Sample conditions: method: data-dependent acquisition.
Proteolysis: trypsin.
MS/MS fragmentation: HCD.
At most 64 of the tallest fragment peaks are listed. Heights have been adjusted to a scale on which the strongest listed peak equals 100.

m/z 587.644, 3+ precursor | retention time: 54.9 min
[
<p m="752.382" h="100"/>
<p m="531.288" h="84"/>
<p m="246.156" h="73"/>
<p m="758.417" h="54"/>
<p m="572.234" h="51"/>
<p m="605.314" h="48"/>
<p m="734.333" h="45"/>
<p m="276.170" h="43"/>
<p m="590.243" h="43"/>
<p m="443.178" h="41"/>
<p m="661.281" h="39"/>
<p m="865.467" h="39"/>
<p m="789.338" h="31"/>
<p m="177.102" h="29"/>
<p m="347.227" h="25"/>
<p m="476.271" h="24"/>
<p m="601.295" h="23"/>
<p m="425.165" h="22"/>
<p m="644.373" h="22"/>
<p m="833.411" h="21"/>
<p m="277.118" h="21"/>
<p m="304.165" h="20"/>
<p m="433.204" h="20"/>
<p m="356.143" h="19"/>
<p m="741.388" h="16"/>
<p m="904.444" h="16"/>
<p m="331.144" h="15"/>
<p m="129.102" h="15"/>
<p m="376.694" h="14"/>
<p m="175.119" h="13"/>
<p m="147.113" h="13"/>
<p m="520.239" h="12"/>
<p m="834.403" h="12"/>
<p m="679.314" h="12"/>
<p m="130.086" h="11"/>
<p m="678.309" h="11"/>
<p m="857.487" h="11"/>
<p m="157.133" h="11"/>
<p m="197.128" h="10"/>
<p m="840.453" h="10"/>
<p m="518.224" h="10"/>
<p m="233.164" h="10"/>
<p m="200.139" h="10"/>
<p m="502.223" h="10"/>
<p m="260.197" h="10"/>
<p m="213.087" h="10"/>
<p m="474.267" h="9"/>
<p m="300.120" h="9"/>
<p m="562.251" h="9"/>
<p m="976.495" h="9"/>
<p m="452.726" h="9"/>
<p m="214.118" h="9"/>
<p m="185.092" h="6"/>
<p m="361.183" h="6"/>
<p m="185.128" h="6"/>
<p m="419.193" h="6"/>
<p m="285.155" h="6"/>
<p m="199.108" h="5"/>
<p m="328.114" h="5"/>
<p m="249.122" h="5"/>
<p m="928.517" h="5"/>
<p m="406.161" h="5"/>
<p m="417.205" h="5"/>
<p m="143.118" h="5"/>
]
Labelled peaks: {"y1 +R": 175.119, "y2 +A": 246.156, "y3 +D": 361.183, "y4 +I": 474.267, "y5 +G": 531.288, "y6 +L": 644.373, "y7 +N": 758.417, "y8 +V": 857.487, "y9 +A": 928.517, "b2 +(cam)-FV": 304.165, "b3 +E": 433.204, "b4 +S": 520.239, "b6 +VD": 734.333, "b7 +V": 833.411, "b8 +A": 904.444, "y7-NH3": 741.388, "y8-NH3": 840.453, "b5-H2O": 601.295, "a1": 177.102, "a2": 276.170, "int. VN": 214.118, "int. AVN": 285.155}
Suggested sequence: (cam)-FVESVDVAVNLGIDAR
Probability correct: 0.65
Close rivals: other [0.35]